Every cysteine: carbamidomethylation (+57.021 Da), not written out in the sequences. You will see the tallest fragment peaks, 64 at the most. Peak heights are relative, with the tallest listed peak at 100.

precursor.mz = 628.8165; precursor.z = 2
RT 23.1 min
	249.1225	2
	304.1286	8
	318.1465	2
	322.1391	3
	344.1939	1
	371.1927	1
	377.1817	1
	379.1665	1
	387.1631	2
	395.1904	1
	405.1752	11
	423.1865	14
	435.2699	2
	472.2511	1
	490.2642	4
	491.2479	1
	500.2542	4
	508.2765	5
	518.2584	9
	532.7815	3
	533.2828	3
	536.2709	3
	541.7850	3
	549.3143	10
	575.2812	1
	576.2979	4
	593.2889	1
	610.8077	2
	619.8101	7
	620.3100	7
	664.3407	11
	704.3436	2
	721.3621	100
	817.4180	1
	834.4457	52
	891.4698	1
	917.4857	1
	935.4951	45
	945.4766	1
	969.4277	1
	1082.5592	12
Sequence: SSFTLGDNFLR [99%]
Molecular formula: C56H85N15O18
Calculated monoisotopic mass: 1255.6197 Da
Precursor error: -1.0 ppm
Matched intensity: 92%
Bond coverage: 8 of 10
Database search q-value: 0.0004
Protein: candidapepsin (DAPK24_013230, A0AAV5QZR4)
Residues: 475-485
Species: Pichia kluyveri
Neutral mass: 1255.618 Da
Stretches of unproven order: L10-R11
Identified fragments: 249.1225 = int FT; 304.1286 = b3-H2O; 322.1391 = b3; 395.1904 = a4; 405.1752 = b4-H2O; 423.1865 = b4; 435.2699 = y3; 508.2765 = a5; 518.2584 = b5-H2O; 532.7815 = y9-H2O 2+; 533.2828 = y9-H2O 2+ 13C; 536.2709 = b5; 541.7850 = y9 2+; 549.3143 = y4; 575.2812 = b6-H2O; 576.2979 = y10-H2O 2+; 593.2889 = b6; 619.8101 = precursor-H2O 2+; 620.3100 = precursor-H2O 2+ 13C; 664.3407 = y5; 721.3621 = y6; 817.4180 = y7-NH3; 834.4457 = y7; 917.4857 = y8-H2O; 935.4951 = y8; 969.4277 = b9; 1082.5592 = y9

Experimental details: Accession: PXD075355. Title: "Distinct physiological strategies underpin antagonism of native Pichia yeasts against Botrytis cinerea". Organisms in this study: Pichia kudriavzevii and Pichia kluyveri. The study examines the physiological strategies by which native Pichia yeasts antagonise the grey mould fungus Botrytis cinerea. Proteomes of Pichia kluyveri and Pichia kudriavzevii grown in mono-culture were profiled by label-free proteomics; only one run per species is deposited here. Recorded for this sample: material: cells from culture; treatment: mono-culture. The peptides come from proteins digested with trypsin. Acquisition instrument: timsTOF Pro.